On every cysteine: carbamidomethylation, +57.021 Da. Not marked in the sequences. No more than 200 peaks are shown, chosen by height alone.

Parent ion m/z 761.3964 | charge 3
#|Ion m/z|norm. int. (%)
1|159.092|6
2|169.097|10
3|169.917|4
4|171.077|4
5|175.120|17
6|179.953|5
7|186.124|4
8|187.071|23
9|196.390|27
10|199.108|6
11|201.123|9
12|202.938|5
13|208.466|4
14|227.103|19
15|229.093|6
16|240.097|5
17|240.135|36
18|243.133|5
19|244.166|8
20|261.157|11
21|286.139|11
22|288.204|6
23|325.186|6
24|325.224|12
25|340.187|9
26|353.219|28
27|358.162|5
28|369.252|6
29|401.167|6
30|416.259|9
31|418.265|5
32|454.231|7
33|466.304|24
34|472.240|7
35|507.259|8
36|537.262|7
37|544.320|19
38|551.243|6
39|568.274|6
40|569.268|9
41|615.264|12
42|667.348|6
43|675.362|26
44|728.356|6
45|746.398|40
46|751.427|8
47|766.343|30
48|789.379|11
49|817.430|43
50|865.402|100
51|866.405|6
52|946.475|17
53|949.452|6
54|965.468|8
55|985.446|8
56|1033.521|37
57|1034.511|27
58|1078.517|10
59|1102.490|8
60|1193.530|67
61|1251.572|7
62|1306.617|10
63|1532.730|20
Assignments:
| m/z | ion |
|---|---|
| 187.071 | b2 |
| 240.135 | internal PAA |
| 261.157 | y2 |
| 286.139 | b3 |
| 325.186 | internal GVPA |
| 340.187 | internal LPE |
| 353.219 | internal PAAL |
| 369.252 | internal AALL |
| 454.231 | b5 |
| 466.304 | internal PAALL |
| 507.259 | b6-H2O |
| 537.262 | y4 |
| 568.274 | internal PEINN |
| 751.427 | b8 |
| 766.343 | y6 |
| 865.402 | y7 |
| 866.405 | y7+i |
| 946.475 | y8-H2O |
| 1078.517 | y9 |
Peptide call: EGVPAALLPEINNVVNDEFNK
Confidence in the match: 90%
Elemental formula: C101H160N26O34; Error: +3.7 ppm; Intensity explained: 38%; Cleavages seen: 9 of 20; Neutral mass: 2281.167 Da; Order not fixed by the main ion series: E1-G2, P4-A5, A6-L8, P9-N12, N13-V14, N16-D17, E18-F19, N20-K21

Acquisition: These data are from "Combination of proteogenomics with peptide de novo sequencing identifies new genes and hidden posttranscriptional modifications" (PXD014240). Species sampled: Sordaria macrospora. The protease used was trypsin.